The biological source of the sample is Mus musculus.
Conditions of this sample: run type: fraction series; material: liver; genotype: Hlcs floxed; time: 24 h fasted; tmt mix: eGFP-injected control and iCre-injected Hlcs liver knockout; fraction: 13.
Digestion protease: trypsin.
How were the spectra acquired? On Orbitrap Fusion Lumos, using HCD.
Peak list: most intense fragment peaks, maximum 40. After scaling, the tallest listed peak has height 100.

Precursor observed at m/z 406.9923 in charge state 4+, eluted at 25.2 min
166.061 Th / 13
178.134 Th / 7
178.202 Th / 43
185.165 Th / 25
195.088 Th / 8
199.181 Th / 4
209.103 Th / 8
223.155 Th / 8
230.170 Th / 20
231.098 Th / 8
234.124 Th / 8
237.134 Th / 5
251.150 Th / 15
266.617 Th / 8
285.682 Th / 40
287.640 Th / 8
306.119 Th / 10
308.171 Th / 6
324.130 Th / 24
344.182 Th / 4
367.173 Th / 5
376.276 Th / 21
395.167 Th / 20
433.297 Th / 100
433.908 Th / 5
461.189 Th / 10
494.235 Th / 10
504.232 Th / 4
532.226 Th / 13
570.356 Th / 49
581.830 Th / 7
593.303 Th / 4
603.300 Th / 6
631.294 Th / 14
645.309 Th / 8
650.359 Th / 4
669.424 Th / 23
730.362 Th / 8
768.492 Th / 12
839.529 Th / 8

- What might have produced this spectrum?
  VILHGEHAVVHGK[TMT6plex]
Conf.: high, 99%

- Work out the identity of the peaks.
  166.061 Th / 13 ?
178.134 Th / 7 ?
178.202 Th / 43 ?
185.165 Th / 25 a2
195.088 Th / 8 int. HG
199.181 Th / 4 ?
209.103 Th / 8 int. HA
223.155 Th / 8 int. LH-CO
230.170 Th / 20 whole tag
231.098 Th / 8 ?
234.124 Th / 8 ?
237.134 Th / 5 int. VH
251.150 Th / 15 int. LH
266.617 Th / 8 ?
285.682 Th / 40 y3^2+
287.640 Th / 8 ?
306.119 Th / 10 int. HGE-H2O
308.171 Th / 6 int. LHG
324.130 Th / 24 int. HGE
344.182 Th / 4 ?
367.173 Th / 5 ?
376.276 Th / 21 y1
395.167 Th / 20 int. GEHA
433.297 Th / 100 y2
433.908 Th / 5 y10^3+
461.189 Th / 10 int. HGEH
494.235 Th / 10 ?
504.232 Th / 4 ?
532.226 Th / 13 ?
570.356 Th / 49 y3
581.830 Th / 7 y9^2+
593.303 Th / 4 ?
603.300 Th / 6 ?
631.294 Th / 14 ?
645.309 Th / 8 ?
650.359 Th / 4 y10^2+
669.424 Th / 23 y4
730.362 Th / 8 ?
768.492 Th / 12 y5
839.529 Th / 8 y6

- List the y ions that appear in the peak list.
  y1, y2, y3, y4, y5, y6, y9 and y10.

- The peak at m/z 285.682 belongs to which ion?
  The m/z 285.682 peak is y3^2+, meaning the last 3 residues (HGK), charge 2+.